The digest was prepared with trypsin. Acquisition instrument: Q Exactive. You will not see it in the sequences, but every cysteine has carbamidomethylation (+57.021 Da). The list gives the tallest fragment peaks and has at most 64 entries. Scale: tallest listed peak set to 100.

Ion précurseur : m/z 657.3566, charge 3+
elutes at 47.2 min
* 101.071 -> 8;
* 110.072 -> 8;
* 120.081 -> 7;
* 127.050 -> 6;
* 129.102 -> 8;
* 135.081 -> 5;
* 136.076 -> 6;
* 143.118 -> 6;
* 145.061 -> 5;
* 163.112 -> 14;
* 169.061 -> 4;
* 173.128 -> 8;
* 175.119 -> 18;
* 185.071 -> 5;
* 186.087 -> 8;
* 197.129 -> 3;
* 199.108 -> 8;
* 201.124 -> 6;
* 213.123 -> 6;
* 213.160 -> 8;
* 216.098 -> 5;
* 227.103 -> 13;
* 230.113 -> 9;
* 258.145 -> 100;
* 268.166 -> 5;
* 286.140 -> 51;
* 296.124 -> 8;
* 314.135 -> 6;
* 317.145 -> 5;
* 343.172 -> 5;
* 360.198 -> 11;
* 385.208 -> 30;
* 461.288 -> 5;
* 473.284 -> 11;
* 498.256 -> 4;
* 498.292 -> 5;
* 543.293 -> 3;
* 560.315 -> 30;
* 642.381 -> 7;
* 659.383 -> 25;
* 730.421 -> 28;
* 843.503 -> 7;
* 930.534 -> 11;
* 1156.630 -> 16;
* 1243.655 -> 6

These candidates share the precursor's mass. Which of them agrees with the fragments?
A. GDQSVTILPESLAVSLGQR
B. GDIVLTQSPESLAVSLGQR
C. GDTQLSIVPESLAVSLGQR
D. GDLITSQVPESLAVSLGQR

B fits best.

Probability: 99%
Identified fragments: 101.071: imm Q | 145.061: a2+ | 173.128: internal SL-CO | 175.119: y1+ | 186.087: internal GQ | 199.108: internal PE-CO | 201.124: internal SL | 213.160: internal IV | 216.098: internal QS | 227.103: internal PE | 230.113: internal TQ | 258.145: a3+ | 286.140: b3+ | 296.124: internal SPE-H2O | 314.135: internal SPE | 317.145: internal TQS | 343.172: y3-NH3+ | 360.198: y3+ | 385.208: b4+ | 473.284: y4+ | 498.256: internal PESLA | 498.292: b5+ | 543.293: y5-NH3+ | 560.315: y5+ | 659.383: y6+ | 730.421: y7+ | 843.503: y8+ | 930.534: y9+ | 1156.630: y11+ | 1243.655: y12+